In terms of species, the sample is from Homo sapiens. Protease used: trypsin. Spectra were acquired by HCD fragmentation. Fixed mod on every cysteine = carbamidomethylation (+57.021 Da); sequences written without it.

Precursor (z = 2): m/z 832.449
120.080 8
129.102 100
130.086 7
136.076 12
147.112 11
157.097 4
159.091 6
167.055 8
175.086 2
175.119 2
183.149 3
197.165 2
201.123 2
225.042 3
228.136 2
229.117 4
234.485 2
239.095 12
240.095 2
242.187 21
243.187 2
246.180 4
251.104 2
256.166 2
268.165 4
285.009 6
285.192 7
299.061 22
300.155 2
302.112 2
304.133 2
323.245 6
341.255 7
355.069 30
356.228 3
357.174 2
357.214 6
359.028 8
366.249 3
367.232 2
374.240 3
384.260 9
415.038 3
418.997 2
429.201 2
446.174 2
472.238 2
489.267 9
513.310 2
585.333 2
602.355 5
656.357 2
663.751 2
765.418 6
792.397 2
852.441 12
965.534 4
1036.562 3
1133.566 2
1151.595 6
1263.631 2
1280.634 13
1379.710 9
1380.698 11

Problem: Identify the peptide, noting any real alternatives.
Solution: [Carbamyl]-LKVEDALSYLDQVK, very high, 99%

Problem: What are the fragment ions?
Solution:
* 129.10 = a1
* 130.09 = y1-NH3
* 136.08 = Y immonium
* 147.11 = y1
* 157.10 = b1
* 201.12 = internal LS
* 228.14 = internal QV
* 229.12 = internal VE
* 246.18 = y2
* 251.10 = internal SY
* 268.17 = b2-NH3
* 285.19 = b2
* 300.16 = internal DAL
* 356.23 = y3-H2O
* 357.21 = y3-NH3
* 366.25 = b3-H2O
* 367.23 = b3-NH3
* 374.24 = y3
* 384.26 = b3
* 429.20 = internal EDAL
* 472.24 = y4-NH3
* 489.27 = y4
* 513.31 = b4
* 585.33 = y5-NH3
* 602.36 = y5
* 765.42 = y6
* 852.44 = y7
* 965.53 = y8
* 1036.56 = y9
* 1133.57 = y10-H2O
* 1151.60 = y10
* 1263.63 = y11-NH3
* 1280.63 = y11
* 1379.71 = y12

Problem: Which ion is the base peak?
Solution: At m/z 129.102: a1, corresponding to the first residue (L), charge 1+, minus CO.

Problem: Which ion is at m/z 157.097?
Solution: Assignment for m/z 157.097: b1, i.e. the first residue (L), charge 1+.